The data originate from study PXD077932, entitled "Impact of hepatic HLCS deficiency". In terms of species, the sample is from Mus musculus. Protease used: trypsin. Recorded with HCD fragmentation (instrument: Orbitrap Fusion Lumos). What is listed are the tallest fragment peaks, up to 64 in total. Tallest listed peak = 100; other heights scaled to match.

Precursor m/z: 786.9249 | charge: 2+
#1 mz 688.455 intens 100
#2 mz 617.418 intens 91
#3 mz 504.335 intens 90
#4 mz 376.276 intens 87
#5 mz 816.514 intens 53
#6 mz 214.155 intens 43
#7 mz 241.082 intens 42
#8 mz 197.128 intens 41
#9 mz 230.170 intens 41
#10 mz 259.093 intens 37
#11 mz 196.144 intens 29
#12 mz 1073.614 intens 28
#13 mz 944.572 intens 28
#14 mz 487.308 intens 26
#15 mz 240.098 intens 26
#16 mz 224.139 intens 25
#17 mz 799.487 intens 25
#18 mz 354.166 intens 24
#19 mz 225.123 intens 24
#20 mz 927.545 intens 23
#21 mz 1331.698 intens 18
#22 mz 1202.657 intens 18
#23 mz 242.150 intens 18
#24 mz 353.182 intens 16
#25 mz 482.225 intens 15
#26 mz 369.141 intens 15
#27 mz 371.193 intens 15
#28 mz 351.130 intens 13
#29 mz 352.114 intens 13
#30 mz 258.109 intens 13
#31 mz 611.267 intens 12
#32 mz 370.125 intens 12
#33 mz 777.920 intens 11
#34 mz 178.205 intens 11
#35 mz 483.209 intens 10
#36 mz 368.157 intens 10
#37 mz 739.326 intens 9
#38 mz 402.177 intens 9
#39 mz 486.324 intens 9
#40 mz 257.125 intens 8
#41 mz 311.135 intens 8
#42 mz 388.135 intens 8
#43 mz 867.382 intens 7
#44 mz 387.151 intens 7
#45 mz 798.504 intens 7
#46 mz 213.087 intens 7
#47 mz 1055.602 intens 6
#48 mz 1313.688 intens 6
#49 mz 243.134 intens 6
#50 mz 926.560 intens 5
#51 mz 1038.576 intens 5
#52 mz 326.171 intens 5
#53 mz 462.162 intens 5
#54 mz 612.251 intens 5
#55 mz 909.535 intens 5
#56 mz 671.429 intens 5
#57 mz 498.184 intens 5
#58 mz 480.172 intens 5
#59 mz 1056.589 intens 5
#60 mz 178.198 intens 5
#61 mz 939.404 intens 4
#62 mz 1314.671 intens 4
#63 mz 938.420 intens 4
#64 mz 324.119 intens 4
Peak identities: 376.28: y1, 504.34: y2, 617.42: y3, 688.46: y4, 816.51: y5, 944.57: y6, 1073.61: y7, 1202.66: y8, 1331.70: y9, 242.15: b2, 371.19: b3, 486.32: y2-H2O, 487.31: y2-NH3, 671.43: y4-NH3, 799.49: y5-NH3, 927.55: y6-NH3, 1055.60: y7-H2O, 1056.59: y7-NH3, 1313.69: y9-H2O, 1314.67: y9-NH3, 224.14: b2-H2O, 225.12: b2-NH3, 353.18: b3-H2O, 354.17: b3-NH3, 482.23: b4-H2O, 483.21: b4-NH3, 611.27: b5-H2O, 612.25: b5-NH3, 739.33: b6-H2O, 867.38: b7-H2O, 938.42: b8-H2O, 939.40: b8-NH3, 214.16: a2, 777.92: p-H2O^2+, 240.10: int. EQ-H2O, 241.08: int. EE-H2O, 243.13: int. LE, 257.13: int. QQ, 258.11: int. EQ, 259.09: int. EE, 369.14: int. EEQ-H2O, 370.13: int. EEE-H2O, 387.15: int. EEQ, 388.14: int. EEE, 230.17: whole tag
Ranking: {"QLEEEQQALQK[+229.1629]": "secure"}
Molecular formula: C64[13C]4H114N17[15N]O24 | Mass error: -0.3 ppm | Bonds covered: 9 of 10 | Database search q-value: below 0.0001 | Source protein: Tropomyosin beta chain (Tpm2, P58774) | Location: 38-48 | Protein's organism: Mus musculus | Precursor neutral mass: 1571.835 Da | Residues the ladder does not order: Q1-L2